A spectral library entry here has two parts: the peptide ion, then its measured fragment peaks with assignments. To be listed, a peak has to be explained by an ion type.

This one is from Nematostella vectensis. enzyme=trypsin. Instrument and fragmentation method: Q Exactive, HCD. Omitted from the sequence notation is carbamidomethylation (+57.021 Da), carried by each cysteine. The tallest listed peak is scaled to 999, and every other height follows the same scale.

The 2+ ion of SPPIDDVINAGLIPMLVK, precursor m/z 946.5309
130.09(44) = y1-NH3;
147.11(86) = y1;
157.10(571) = a2;
185.09(280) = b2;
229.10(98) = int. PM;
264.13(80) = b3-H2O;
282.14(225) = b3;
308.20(58) = int. PPI;
326.17(54) = int. PID;
342.19(169) = int. IPM;
423.23(73) = int. PPID;
441.20(63) = int. PIDD;
441.25(78) = int. PMLV;
510.25(73) = b5;
538.25(57) = int. PPIDD;
587.36(999) = y5;
607.27(50) = b6-H2O;
625.28(81) = b6;
696.36(58) = a7;
700.44(103) = y6;
706.34(103) = b7-H2O;
724.34(88) = b7;
837.44(83) = b8;
870.55(189) = y8;
903.01(271) = y17²⁺;
941.59(93) = y9;
1055.63(291) = y10;
1168.72(223) = y11;
1382.82(166) = y13;
1497.84(93) = y14
Assignment confidence: 0.99